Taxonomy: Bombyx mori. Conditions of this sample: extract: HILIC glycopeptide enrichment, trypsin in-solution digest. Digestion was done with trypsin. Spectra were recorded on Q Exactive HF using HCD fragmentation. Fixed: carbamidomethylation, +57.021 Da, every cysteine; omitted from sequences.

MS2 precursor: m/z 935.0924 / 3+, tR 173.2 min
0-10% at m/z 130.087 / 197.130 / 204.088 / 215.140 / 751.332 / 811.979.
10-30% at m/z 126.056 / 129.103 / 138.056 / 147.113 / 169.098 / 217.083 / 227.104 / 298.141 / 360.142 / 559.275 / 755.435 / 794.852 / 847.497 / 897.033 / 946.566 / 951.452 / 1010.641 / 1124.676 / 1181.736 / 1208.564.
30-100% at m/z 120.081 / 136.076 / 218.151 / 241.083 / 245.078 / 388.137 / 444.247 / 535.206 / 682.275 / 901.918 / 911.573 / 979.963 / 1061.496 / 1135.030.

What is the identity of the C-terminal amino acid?
K = lysine.

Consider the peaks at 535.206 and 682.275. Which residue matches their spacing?
Measured gap 147.069 versus residue mass 147.068: a match to phenylalanine (F).

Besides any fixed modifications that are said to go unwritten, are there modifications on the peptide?
Yes. What should be reported: acetylation on the N-terminus.

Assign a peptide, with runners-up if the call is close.
(+42.01)-TDEFFYGVTLSSSHQSETWDPEAK (very high)

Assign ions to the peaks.
147.11 y1, 218.15 y2, 444.25 y4, 559.28 y5, 751.33 y13++, 794.85 y14++, 901.92 y16++, 951.45 y17++, 979.96 y18++, 1061.50 y19++, 1135.03 y20++, 1208.56 y21++, 388.14 b3, 535.21 b4, 682.28 b5, 129.10 y1-H2O, 130.09 y1-NH3, 241.08 b2-H2O, 360.14 a3, 197.13 int. TL-H2O, 215.14 int. TL, 217.08 int. SE, 227.10 int. PE, 245.08 int. DE, 298.14 int. PEA, 120.08 Imm-F, 136.08 Imm-Y

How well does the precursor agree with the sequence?
We calculate m/z 935.0838, so the error is +9.2 ppm.